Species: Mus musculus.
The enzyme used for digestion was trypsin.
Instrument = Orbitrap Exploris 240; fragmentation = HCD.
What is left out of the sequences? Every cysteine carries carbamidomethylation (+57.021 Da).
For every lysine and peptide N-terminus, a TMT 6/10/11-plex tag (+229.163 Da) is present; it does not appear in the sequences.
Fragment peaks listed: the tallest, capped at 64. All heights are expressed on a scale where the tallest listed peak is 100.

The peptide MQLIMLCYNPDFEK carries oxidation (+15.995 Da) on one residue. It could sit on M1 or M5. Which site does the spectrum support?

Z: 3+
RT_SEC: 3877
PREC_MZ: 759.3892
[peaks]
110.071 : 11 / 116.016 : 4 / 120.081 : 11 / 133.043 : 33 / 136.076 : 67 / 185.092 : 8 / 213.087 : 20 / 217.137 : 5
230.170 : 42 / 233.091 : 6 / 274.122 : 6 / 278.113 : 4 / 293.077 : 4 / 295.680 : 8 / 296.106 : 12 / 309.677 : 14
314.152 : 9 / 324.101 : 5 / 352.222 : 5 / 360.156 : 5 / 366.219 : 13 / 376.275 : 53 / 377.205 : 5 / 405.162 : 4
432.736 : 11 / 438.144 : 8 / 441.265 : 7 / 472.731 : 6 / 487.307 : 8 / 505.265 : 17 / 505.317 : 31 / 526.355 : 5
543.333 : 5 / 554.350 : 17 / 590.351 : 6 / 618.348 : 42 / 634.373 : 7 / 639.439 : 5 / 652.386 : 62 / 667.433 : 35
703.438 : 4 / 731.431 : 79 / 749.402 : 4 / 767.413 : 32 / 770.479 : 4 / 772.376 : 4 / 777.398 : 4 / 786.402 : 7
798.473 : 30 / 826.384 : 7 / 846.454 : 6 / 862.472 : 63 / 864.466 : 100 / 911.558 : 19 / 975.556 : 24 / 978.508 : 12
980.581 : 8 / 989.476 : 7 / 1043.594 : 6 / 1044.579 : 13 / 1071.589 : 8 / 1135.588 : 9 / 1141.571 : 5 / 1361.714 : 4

The residue carrying it is M1: M[+15.9949]QLIMLCYNPDFEK. Localization to M1 is in line with b2 at 505.265, b3 at 618.348 and b4 at 731.431; localization to M5 is not.

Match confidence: near certain
Fragment matches: 376.275 = y1, 505.317 = y2, 652.386 = y3, 767.413 = y4, 864.466 = y5, 432.736 = y5++, 978.508 = y6, 1141.571 = y7, 377.205 = b1, 505.265 = b2, 618.348 = b3, 731.431 = b4, 862.472 = b5, 975.556 = b6, 1135.588 = b7, 487.307 = y2-H2O, 634.373 = y3-H2O, 749.402 = y4-H2O, 846.454 = y5-H2O, 441.265 = b2-CH4SO, 554.350 = b3-CH4SO, 667.433 = b4-CH4SO, 798.473 = b5-CH4SO, 911.558 = b6-CH4SO, 1071.589 = b7-CH4SO, 590.351 = a3, 703.438 = a4, 185.092 = internal PD-CO, 213.087 = internal PD, 274.122 = internal LC, 278.113 = internal YN, 296.106 = internal CY-CO, 324.101 = internal CY, 360.156 = internal PDF, 405.162 = internal MLC, 438.144 = internal CYN, 120.081 = imm. F, 133.043 = imm. C(cam), 136.076 = imm. Y, 230.170 = whole tag